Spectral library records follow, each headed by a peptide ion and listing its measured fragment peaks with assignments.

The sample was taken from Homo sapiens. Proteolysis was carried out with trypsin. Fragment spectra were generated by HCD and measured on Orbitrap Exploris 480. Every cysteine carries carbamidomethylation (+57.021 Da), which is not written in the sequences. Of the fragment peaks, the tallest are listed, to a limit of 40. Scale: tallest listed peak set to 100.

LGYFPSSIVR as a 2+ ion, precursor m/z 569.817
120.081 18 [immonium F]; 129.102 4; 136.076 62 [immonium Y]; 147.113 3; 165.055 5; 171.113 4 [b2]; 175.120 3 [y1]; 182.081 11
200.140 5; 218.150 4; 267.110 3; 273.160 2; 283.144 8; 289.154 3; 329.698 15 [y6++]; 334.176 22 [b3]
366.177 3; 377.200 3; 403.233 4 [y7++]; 453.250 8; 495.217 2; 496.240 6; 561.328 8; 606.257 3
624.259 8; 625.290 3; 643.309 11; 658.388 100 [y6]; 694.305 3; 737.347 4; 756.393 6; 797.460 4
805.457 22 [y7]; 841.383 3; 910.542 3; 938.465 5; 953.418 3; 968.519 4 [y8]; 1009.511 3; 1025.544 16 [y9]
Probability: 99%